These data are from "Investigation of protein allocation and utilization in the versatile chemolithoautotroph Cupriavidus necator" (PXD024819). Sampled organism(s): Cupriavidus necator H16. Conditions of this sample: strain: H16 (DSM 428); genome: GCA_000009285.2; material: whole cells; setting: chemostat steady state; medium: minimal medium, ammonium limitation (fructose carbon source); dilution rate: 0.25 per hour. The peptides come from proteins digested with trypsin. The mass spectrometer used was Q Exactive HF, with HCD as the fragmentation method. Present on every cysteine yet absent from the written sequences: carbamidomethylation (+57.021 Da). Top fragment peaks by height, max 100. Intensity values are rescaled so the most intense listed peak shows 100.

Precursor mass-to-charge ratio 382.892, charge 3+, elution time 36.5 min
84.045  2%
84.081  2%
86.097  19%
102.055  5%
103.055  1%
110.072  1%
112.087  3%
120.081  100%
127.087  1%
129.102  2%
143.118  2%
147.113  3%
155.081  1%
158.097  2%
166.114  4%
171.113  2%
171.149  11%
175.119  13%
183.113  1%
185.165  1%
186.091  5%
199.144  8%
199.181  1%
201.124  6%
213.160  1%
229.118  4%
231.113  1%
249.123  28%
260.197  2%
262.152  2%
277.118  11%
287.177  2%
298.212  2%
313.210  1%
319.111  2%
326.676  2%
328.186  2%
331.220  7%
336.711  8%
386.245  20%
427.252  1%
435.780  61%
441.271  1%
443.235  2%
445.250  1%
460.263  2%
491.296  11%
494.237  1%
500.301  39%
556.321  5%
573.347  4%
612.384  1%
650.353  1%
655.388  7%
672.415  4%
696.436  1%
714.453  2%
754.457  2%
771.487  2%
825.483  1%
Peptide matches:
#1 FEVVVLERR - secure, 99%
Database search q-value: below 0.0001
Neutral mass: 1145.654 Da
Peak identities:
imm F	120.081
y7^2	435.780
y8^2	500.301
a2	249.123
y6^2	386.245
imm L/I	86.097
y1	175.119
b2	277.118
y8-18^2	491.296
internal VV-28	171.149
internal VV	199.144
y5^2	336.711
y2	331.220
y5-17	655.388
internal EV-28	201.124
imm E	102.055
y5	672.415
internal EV	229.118
y2^2	166.114
y4	573.347
imm R-17	112.087
internal EVV	328.186
internal VVV	298.212
y6-17	754.457
y6	771.487
imm E-18	84.045
y3-17	443.235
y4^2	287.177
y3	460.263
internal VL-28	185.165
y2-18	313.210
internal VL	213.160
internal EVVV	427.252
internal VVLE	441.271